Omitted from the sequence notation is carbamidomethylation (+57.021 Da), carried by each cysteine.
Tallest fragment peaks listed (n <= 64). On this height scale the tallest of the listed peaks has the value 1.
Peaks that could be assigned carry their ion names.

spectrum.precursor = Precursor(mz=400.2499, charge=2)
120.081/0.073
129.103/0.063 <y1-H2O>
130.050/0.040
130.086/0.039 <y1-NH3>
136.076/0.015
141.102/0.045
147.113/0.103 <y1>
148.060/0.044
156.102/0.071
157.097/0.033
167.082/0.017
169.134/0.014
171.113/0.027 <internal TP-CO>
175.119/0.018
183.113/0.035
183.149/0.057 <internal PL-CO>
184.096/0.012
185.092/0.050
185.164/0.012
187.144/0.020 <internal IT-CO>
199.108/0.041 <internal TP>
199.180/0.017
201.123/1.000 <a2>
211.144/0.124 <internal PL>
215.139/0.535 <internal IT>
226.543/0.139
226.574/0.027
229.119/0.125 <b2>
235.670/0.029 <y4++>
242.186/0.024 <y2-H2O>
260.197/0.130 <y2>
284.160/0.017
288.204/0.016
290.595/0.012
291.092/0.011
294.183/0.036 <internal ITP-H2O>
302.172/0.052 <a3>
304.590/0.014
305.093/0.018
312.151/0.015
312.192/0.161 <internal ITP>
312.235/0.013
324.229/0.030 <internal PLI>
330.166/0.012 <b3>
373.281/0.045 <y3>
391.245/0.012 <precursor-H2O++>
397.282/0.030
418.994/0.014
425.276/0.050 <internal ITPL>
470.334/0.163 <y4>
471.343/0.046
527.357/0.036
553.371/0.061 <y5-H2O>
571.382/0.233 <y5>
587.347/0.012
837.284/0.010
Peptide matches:
- DITPLIK (confidence 0.65)
- DITPLLK (confidence 0.25)
These differ only by I and L, which have the same mass.
Neutral mass: 798.485 Da

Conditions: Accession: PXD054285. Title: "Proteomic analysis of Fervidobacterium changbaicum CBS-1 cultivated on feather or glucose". The biological material was derived from Fervidobacterium changbaicum. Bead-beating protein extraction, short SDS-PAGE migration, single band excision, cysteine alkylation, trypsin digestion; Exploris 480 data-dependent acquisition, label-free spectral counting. The sample was digested using trypsin. Instrument = Orbitrap Exploris 480.